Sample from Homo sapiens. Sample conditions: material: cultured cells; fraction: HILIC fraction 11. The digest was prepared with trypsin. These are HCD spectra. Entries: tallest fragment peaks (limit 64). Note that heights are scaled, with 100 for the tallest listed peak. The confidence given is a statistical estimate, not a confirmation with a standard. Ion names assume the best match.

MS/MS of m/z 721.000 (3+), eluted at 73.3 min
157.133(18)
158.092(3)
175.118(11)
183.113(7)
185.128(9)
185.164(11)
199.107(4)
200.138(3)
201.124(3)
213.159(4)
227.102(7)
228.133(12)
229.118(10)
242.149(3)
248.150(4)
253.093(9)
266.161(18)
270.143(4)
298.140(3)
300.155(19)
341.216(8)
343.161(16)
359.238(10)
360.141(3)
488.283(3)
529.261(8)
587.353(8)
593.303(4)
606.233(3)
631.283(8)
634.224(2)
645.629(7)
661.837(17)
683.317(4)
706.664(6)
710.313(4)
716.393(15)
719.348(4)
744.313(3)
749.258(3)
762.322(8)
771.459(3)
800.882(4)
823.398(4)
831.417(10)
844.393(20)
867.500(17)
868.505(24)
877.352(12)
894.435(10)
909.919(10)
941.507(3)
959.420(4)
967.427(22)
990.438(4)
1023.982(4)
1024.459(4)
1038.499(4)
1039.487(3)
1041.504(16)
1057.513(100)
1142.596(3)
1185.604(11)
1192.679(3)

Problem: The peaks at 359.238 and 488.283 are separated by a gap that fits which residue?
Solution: Delta = 129.045; match: glutamate (E) (residue mass 129.043).

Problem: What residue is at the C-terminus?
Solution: Arginine, symbol R.

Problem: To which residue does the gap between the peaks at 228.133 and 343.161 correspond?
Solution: A difference of 115.028 is observed; it matches aspartate (D), residue mass 115.027.

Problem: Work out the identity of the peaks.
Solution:
- y1 +R, 175.118
- y3 +LA, 359.238
- y4 +E, 488.283
- y5 +V, 587.353
- y6 +E, 716.393
- y7 +D, 831.417
- y9 +PE, 1057.513
- y9 2+, 529.261
- y10 +K, 1185.604
- y10 2+, 593.303
- y11 2+ +H, 661.837
- y12 2+ +D, 719.348
- y13 2+ +Y, 800.882
- y14 2+ +S, 844.393
- y15 2+ +M, 909.919
- y16 2+ +D, 967.427
- y17 2+ +L, 1023.982
- b2 +(carb)-AL, 228.133
- b3 +D, 343.161
- y1-NH3, 158.092
- a2, 200.138
- int. LA-CO, 157.133
- int. LA, 185.128
- int. PE-CO, 199.107
- int. LD-CO, 201.124
- int. PE, 227.102
- int. LD, 229.118
- int. DH, 253.093
- int. HK, 266.161

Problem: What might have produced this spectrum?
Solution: (carb)-ALDMSYDHKPEDEVELAR
Chance of being right: 0.99

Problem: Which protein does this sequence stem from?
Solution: Protein phosphatase 1G (PPM1G, O15355), residues 359 to 376.

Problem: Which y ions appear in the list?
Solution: y1, y3, y4, y5, y6, y7, y9, y10, y11, y12, y13, y14, y15, y16 and y17.